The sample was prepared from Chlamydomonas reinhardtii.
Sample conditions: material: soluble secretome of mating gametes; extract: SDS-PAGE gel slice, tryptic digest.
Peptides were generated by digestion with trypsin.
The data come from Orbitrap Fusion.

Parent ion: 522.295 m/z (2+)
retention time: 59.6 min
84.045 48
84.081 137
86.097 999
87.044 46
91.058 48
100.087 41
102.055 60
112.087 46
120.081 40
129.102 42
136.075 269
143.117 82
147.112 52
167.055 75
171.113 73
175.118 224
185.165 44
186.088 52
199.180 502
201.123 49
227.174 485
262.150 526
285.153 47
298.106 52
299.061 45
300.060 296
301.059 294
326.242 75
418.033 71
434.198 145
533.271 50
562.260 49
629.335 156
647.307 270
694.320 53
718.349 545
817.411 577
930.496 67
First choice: LLVANVGDSR
How sure: very strong, 99%
Alternatives: none close
Modified residues: none; Molecular formula: C44H78N14O15; Share of listed intensity explained: 71%; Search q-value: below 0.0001; Organism: Chlamydomonas reinhardtii
Peak identities:
y1	175.118
y2	262.150
y4	434.198
y5	533.271
y6	647.307
y7	718.349
y8	817.411
y9	930.496
b2	227.174
b3	326.242
a2	199.180
int(VA-CO)	143.117
int(VA)	171.113
int(AN)	186.088
int(VAN)	285.153
immonium L/I	86.097
immonium R-NH3	112.087